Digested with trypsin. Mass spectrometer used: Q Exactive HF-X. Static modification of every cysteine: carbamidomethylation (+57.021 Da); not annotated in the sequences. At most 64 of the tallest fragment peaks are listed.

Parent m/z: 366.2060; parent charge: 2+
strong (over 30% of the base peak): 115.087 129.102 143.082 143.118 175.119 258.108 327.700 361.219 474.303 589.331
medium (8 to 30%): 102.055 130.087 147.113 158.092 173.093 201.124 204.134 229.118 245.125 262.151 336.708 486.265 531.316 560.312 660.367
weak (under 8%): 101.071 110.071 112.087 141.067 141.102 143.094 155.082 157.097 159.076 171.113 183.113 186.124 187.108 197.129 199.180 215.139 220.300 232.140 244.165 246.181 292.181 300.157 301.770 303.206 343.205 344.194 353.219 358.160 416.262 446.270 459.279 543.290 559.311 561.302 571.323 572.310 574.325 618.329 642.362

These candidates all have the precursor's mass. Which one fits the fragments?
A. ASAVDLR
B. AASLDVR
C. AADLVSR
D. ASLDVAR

Answer: C, AADLVSR. Count of matched b and y ions: 3 for A, 4 for B, 8 for C and 4 for D.

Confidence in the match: very high
Fragment ions: 112.09: imm. R-NH3, 115.09: a2, 143.08: b2, 158.09: y1-NH3, 175.12: y1, 187.11: VS internal, 201.12: DL-CO internal, 229.12: DL internal, 245.13: y2-NH3, 258.11: b3, 262.15: y2, 300.16: ADL internal, 343.21: y3-H2O, 344.19: y3-NH3, 361.22: y3, 474.30: y4, 571.32: y5-H2O, 589.33: y5, 642.36: y6-H2O, 660.37: y6